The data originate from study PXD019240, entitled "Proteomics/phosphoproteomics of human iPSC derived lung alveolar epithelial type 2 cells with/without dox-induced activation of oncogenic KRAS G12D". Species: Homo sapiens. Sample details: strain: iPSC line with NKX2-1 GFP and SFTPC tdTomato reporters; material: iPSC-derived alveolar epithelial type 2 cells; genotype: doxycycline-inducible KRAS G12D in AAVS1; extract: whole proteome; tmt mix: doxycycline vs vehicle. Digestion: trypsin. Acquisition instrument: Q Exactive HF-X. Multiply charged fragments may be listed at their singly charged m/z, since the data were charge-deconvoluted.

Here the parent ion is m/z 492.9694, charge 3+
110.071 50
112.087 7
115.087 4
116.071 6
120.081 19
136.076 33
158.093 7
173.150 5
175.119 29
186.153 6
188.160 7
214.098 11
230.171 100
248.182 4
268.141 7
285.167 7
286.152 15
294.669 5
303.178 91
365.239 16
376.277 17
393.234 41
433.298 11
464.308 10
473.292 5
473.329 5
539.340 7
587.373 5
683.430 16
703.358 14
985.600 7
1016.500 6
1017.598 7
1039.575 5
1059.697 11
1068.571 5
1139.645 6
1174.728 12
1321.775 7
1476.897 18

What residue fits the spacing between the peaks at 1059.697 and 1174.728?
The peaks are 115.031 apart, matching aspartate (D) with residue mass 115.027.

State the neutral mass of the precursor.
Computed: 1475.886 Da. Method: (m/z − 1.00728) × 3.

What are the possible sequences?
[TMT6plex]-YVPLK[TMT6plex]DQR, near certain, 99%

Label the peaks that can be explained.
m/z 112.09: imm R-NH3
m/z 136.08: imm Y
m/z 158.09: y(1)-NH3
m/z 175.12: y(1)
m/z 230.17: tag ion
m/z 285.17: y(2)-H2O
m/z 286.15: y(2)-NH3
m/z 303.18: y(2)
m/z 365.24: a(1)
m/z 393.23: b(1)
m/z 464.31: a(2)
m/z 473.29: internal K[TMT6plex]D
m/z 683.43: internal PLK[TMT6plex]D
m/z 985.60: y(6)
m/z 1059.70: b(5)
m/z 1174.73: b(6)
m/z 1476.90: precursor

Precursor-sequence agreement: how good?
Referenced to the computed m/z of 492.9695, the error is -0.2 ppm.

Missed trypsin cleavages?
1, C-terminal to K5.

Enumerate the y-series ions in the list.
y1, y2 and y6.

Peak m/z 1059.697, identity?
m/z 1059.697 = b(5); the first 5 residues (YVPLK), charge 1+.